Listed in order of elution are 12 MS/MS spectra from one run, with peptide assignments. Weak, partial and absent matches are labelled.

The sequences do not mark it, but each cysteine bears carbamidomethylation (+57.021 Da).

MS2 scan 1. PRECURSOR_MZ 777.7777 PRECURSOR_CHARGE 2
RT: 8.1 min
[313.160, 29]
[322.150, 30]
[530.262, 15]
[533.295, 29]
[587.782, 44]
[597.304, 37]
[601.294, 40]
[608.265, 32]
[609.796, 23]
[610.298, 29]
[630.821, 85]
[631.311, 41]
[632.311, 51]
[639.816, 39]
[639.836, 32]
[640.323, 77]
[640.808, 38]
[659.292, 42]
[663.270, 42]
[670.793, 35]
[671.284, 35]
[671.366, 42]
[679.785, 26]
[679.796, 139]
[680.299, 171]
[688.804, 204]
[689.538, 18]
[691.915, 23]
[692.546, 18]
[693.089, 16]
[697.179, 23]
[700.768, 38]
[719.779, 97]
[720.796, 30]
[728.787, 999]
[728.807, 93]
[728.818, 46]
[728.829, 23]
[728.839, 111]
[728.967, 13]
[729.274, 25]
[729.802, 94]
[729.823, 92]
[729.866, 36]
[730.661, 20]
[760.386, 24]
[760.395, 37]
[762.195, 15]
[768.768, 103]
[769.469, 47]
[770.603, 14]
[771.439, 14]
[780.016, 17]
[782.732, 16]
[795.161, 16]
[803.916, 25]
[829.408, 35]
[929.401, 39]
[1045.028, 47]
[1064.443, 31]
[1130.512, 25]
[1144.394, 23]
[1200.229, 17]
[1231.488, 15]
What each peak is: no ion series assigned
Best match: unassigned

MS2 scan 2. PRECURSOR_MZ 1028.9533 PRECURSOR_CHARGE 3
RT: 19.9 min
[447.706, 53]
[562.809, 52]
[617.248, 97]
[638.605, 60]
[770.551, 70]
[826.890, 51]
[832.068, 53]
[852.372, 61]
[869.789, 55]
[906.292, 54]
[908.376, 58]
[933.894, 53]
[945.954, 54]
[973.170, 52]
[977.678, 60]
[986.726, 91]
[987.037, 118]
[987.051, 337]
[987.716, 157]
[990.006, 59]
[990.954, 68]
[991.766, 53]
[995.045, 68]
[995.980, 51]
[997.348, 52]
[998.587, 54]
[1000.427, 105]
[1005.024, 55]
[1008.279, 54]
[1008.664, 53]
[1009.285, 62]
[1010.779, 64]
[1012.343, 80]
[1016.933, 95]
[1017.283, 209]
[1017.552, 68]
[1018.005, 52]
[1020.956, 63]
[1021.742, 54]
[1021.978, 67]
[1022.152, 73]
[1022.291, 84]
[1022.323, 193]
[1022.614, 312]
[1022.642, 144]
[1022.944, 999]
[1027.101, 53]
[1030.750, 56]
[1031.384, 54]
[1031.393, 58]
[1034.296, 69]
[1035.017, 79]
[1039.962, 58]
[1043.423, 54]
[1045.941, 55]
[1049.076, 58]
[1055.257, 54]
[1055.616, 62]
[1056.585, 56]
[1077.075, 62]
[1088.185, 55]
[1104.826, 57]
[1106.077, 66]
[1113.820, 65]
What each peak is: no ion series assigned
Best match: unknown

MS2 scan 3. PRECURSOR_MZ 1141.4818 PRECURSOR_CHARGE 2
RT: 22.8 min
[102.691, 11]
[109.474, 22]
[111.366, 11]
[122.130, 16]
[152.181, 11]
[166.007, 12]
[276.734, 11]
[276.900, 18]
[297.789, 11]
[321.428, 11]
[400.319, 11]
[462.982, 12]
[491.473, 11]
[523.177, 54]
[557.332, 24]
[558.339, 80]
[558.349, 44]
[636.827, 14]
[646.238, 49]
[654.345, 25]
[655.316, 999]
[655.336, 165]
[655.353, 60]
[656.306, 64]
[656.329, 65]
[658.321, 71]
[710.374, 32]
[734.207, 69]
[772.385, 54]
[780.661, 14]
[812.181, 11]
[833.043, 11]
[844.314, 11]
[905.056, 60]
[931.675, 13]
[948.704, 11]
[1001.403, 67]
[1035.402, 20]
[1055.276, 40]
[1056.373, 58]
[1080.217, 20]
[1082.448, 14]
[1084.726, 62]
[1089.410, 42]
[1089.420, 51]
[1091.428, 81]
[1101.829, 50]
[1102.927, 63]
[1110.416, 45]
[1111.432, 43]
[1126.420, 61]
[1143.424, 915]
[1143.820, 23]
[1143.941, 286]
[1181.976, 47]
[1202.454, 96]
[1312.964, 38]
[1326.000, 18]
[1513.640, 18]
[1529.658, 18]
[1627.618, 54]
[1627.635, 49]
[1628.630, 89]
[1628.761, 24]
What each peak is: no ion series assigned
Best match: not identified

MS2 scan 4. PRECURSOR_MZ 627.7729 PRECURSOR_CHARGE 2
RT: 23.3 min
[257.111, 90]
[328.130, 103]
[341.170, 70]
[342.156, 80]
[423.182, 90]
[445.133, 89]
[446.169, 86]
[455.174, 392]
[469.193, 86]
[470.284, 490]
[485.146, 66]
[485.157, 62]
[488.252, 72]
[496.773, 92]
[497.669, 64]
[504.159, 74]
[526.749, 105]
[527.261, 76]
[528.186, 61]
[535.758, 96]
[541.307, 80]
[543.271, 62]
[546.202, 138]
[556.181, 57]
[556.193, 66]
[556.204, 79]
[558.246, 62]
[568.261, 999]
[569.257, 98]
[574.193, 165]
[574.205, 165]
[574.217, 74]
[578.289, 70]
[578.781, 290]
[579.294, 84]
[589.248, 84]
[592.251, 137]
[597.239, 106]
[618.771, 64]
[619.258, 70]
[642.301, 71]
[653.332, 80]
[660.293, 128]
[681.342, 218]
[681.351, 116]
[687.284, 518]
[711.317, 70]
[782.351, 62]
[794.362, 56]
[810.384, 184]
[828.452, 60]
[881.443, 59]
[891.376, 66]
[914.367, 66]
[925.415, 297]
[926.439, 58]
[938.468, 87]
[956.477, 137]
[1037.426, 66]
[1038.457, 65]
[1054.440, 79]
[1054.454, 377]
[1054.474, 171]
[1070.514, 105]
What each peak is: no ion series assigned
Best match: unidentified

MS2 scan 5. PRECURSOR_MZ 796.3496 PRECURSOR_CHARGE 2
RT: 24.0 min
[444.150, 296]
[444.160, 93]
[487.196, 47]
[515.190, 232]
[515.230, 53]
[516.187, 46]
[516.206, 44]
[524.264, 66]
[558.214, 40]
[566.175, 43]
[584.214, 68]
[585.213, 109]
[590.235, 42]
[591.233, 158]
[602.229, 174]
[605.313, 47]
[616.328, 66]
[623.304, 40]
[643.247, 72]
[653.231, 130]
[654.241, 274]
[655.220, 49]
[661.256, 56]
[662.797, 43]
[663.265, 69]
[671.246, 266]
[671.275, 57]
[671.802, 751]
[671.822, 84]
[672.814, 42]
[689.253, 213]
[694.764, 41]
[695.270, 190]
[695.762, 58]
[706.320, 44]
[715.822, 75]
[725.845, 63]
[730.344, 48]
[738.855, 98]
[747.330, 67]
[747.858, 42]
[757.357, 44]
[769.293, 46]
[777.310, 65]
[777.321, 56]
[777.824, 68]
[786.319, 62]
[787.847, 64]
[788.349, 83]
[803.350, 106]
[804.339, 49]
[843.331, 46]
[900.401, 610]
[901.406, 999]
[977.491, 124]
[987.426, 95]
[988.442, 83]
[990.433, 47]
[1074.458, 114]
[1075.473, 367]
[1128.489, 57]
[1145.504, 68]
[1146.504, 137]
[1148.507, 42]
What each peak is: no ion series assigned
Best match: none found

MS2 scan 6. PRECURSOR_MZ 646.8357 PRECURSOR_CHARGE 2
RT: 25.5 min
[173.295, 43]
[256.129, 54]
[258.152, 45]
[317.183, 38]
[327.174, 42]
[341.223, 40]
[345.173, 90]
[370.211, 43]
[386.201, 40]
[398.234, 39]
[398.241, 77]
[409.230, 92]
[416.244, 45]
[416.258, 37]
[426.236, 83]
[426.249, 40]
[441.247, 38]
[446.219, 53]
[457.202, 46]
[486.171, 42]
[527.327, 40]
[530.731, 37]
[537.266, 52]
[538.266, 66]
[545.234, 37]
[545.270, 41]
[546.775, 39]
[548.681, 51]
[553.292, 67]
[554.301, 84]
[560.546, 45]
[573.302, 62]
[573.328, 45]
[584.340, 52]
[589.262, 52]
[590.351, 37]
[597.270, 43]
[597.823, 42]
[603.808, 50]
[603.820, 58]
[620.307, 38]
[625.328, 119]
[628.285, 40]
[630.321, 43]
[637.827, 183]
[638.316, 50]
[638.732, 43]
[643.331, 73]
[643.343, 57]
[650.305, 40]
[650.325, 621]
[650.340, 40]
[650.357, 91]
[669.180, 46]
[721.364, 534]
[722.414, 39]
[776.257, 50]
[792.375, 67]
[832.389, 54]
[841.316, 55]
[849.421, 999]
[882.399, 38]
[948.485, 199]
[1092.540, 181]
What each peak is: 650.325 is y6, 721.364 is y7 +A, 849.421 is y8 +Q, 948.485 is y9 +V, 1092.540 is y11 +GS, 546.775 is y11 2+, 345.173 is b4, 643.343 is b7 +VQA, 832.389 is y8-NH3, 538.266 is y11-NH3 2+, 426.236 is b5-H2O, 554.301 is b6-H2O, 625.328 is b7-H2O, 317.183 is a4, 637.827 is p-H2O 2+, 638.316 is p-NH3 2+, 256.129 is internal APS, 386.201 is internal SVQA
Best match: SLGSVQAPSYGAR
Confidence: 90%
Intensity explained: 61%

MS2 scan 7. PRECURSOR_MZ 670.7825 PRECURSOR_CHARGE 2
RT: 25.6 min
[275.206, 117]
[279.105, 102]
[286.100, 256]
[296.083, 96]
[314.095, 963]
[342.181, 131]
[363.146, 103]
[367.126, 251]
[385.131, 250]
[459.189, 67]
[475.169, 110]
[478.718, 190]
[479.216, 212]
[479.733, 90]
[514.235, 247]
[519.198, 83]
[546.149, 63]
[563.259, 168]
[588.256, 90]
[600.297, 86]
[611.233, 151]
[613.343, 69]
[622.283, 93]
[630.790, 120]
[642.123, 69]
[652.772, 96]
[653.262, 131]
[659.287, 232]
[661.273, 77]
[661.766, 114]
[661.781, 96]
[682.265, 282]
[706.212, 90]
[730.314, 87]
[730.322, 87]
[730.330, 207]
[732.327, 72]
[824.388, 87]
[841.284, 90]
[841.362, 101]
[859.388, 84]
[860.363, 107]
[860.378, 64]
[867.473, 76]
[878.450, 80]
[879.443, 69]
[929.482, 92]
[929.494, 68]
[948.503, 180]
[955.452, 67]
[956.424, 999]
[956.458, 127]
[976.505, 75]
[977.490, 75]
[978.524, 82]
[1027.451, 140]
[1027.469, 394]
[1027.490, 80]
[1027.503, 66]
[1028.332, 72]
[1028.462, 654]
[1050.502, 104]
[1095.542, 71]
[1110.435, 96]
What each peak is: no ion series assigned
Best match: not identified

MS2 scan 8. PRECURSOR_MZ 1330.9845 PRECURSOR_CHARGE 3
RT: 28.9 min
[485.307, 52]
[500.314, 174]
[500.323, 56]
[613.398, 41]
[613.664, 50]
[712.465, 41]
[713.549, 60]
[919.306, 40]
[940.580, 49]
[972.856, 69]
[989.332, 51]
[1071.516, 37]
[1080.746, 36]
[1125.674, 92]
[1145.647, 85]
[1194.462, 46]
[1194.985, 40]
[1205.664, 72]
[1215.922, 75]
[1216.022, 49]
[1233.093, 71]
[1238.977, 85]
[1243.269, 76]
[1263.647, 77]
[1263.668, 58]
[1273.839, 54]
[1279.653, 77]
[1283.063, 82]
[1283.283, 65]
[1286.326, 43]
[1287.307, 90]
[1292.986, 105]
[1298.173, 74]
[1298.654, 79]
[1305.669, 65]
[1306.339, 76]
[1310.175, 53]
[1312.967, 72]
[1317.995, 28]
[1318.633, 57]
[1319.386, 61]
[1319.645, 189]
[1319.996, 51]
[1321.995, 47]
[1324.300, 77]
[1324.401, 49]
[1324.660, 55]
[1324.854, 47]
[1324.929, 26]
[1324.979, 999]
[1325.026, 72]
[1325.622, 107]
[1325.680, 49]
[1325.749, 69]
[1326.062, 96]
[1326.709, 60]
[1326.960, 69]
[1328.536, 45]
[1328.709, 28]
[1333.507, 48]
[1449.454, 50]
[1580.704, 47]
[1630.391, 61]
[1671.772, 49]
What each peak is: no ion series assigned
Best match: no reliable match

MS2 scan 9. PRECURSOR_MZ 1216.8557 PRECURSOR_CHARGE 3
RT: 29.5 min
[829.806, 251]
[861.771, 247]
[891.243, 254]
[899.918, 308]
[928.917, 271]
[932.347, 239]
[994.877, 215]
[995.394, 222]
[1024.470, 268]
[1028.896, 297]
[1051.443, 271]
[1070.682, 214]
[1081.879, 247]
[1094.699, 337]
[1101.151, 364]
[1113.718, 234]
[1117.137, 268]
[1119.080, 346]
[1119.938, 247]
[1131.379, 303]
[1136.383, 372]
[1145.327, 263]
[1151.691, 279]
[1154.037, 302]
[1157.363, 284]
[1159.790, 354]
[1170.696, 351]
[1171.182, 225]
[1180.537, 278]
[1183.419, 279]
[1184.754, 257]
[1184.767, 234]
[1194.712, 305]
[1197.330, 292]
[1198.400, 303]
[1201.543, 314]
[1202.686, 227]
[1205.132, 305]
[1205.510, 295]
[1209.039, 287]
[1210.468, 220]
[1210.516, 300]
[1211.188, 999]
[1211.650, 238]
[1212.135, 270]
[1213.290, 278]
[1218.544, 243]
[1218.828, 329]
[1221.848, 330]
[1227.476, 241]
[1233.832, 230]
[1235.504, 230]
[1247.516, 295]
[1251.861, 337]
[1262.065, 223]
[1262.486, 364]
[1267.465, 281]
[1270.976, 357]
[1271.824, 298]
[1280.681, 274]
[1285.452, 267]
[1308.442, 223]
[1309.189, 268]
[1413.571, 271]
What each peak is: no ion series assigned
Best match: no confident match

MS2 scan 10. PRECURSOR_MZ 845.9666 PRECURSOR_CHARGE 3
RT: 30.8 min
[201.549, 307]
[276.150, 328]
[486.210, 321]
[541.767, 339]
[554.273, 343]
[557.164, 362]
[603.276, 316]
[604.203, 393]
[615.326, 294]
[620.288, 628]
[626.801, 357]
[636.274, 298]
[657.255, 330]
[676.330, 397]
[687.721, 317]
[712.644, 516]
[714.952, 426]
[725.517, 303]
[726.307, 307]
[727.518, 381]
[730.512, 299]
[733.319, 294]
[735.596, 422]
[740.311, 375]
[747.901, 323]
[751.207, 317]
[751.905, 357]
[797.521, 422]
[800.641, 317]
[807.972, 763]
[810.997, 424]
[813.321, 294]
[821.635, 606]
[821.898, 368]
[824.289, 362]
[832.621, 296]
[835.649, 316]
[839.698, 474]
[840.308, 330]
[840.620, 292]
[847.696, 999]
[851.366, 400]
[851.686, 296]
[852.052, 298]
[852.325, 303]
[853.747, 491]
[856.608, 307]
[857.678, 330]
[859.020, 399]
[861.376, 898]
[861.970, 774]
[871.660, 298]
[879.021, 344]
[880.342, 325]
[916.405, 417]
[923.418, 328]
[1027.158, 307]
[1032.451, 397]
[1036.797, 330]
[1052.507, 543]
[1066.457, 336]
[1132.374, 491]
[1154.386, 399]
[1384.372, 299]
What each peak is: no ion series assigned
Best match: none found

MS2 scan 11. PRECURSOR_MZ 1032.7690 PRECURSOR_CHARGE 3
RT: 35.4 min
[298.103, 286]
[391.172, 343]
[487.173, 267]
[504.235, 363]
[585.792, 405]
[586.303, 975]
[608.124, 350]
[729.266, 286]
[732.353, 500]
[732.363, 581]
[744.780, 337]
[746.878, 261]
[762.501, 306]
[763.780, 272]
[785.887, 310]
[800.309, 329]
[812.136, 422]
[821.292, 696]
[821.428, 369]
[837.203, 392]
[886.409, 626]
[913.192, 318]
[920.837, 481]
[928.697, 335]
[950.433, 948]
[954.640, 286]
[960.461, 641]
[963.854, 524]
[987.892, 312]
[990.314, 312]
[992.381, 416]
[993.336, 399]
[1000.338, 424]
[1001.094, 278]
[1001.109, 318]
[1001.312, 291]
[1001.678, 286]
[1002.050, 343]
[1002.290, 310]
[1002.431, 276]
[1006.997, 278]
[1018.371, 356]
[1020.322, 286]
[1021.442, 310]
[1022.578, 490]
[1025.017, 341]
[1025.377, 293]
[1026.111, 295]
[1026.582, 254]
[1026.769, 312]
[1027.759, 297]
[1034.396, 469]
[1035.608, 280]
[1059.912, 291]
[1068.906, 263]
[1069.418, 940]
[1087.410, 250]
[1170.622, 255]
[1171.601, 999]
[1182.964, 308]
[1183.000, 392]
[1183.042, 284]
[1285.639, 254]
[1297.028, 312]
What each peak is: no ion series assigned
Best match: no reliable match

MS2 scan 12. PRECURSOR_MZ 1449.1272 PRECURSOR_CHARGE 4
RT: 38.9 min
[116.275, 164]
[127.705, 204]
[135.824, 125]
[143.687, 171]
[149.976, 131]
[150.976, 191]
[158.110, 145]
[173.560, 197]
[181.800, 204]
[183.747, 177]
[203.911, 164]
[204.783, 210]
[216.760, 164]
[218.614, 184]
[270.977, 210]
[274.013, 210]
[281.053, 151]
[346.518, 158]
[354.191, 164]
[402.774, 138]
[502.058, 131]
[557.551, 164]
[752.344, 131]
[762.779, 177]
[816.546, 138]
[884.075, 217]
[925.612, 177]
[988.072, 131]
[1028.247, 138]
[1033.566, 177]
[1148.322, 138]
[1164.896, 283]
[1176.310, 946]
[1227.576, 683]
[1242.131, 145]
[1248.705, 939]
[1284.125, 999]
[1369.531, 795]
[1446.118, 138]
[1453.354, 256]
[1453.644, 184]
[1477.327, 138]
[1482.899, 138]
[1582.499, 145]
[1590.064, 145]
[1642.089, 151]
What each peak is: no ion series assigned
Best match: unknown

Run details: The sample was sourced from Homo sapiens. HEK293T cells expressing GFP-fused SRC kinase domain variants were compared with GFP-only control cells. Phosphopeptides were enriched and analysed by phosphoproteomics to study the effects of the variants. Experimental condition: strain: HEK293T; material: cell lysate; extract: TiO2 phosphopeptide enrichment. Proteolytic enzyme: trypsin.